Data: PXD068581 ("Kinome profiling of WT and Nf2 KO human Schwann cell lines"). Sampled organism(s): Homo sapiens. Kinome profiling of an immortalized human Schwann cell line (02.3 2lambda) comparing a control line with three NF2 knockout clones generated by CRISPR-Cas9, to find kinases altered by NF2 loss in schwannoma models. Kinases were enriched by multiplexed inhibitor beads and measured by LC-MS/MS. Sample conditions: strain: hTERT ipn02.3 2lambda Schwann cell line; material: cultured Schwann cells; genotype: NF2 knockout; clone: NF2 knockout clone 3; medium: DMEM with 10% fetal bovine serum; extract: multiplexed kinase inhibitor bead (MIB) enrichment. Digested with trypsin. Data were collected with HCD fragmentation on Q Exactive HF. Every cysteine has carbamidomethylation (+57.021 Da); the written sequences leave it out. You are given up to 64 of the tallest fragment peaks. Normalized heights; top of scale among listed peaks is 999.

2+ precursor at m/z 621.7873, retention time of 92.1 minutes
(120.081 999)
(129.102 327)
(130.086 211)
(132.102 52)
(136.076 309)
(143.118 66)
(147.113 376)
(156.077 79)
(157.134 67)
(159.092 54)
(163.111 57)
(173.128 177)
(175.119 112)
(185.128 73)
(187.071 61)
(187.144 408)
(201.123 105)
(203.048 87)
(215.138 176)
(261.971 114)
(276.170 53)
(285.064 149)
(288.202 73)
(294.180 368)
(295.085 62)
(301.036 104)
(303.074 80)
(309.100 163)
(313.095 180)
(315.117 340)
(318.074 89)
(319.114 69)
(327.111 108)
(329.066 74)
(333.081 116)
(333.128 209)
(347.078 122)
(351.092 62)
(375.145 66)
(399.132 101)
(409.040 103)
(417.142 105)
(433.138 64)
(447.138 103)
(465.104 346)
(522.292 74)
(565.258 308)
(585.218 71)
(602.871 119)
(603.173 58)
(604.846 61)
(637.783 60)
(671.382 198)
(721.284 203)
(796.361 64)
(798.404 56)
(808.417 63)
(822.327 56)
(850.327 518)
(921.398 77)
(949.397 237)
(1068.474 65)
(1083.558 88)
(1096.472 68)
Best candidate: GENSEFGEVFK - highly likely
Mods: none
Molecular formula: C55H79N13O20
Monoisotopic mass: 1241.5564 Da
Cleavages seen: 5 of 10
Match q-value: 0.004
Species: Homo sapiens
Neutral mass: 1241.560 Da
Residues whose order the peaks leave open: G1-E2, N3-G7
Matched peaks:
mz,ion
120.081,immonium F
129.102,y1-H2O
130.086,y1-NH3
147.113,y1
187.071,b2
276.170,y2-H2O
294.180,y2
522.292,y4
721.284,b7
822.327,a8
850.327,b8
921.398,a9
949.397,b9
1068.474,a10
1096.472,b10